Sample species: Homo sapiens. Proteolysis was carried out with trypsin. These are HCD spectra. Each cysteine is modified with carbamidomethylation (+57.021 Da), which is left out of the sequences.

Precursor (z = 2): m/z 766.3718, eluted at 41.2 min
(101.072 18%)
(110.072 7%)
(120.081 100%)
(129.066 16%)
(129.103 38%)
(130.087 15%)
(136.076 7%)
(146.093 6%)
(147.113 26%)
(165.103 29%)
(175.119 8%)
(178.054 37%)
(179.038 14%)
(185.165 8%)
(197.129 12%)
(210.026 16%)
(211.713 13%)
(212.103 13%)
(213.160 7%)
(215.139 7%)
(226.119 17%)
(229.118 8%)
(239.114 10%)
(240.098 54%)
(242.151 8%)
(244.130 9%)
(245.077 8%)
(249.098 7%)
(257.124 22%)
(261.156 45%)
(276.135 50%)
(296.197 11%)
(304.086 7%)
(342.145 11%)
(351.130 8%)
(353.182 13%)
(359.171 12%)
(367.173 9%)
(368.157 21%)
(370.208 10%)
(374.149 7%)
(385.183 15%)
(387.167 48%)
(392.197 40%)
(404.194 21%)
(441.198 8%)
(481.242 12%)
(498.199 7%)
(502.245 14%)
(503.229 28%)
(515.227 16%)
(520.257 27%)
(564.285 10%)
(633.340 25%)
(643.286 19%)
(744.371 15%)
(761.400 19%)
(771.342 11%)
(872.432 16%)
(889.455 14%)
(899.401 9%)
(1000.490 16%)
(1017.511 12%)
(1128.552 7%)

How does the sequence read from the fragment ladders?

Precursor m/z 766.3718, charge 2+, neutral mass 1530.729 Da.

y series, read from the C-terminus, starting from water plus a proton (19.018):
y1 147.113: +128.095 = K
y2 261.156: +114.043 = N
y3 392.197: +131.041 = M
y4 520.257: +128.060 = Q
y5 633.340: +113.083 = L/I
y6 761.400: +128.060 = Q
y7 889.455: +128.055 = Q
y8 1017.511: +128.056 = Q
Gap from the last y ion to MH+: 514.23 = an open gap

b series read N-terminus first; origin at a proton (1.007):
b 240.098: +239.091 = an open gap
b 387.167: +147.069 = F
b 515.227: +128.060 = Q
b 643.286: +128.059 = Q
b 771.342: +128.056 = Q
b 899.401: +128.059 = Q

That gives [gap 239.091]FQQQQLQMNK; these steps do not settle the rest. L = Leu or Ile.

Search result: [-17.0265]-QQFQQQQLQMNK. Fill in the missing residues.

[-17.0265]-QQ weighs 239.091, for the gap of 239.091.
The whole peptide comes to 1530.725 Da, against 1530.729 measured.

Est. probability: 0.99
Assignments:
  101.07 immonium Q
  120.08 immonium F
  129.10 y1-H2O
  130.09 y1-NH3
  147.11 y1
  212.10 a2
  240.10 b2
  242.15 int. QL
  244.13 y2-NH3
  257.12 int. QQ
  261.16 y2
  276.14 int. QF
  359.17 a3
  370.21 int. QQL
  374.15 int. QMN
  385.18 int. QQQ
  387.17 b3
  392.20 y3
  404.19 int. QFQ
  498.20 b4-NH3
  502.25 y4-H2O
  503.23 y4-NH3
  515.23 b4
  520.26 y4
  633.34 y5
  643.29 b5
  744.37 y6-NH3
  761.40 y6
  771.34 b6
  872.43 y7-NH3
  889.46 y7
  899.40 b7
  1000.49 y8-NH3
  1017.51 y8
  1128.55 y9-NH3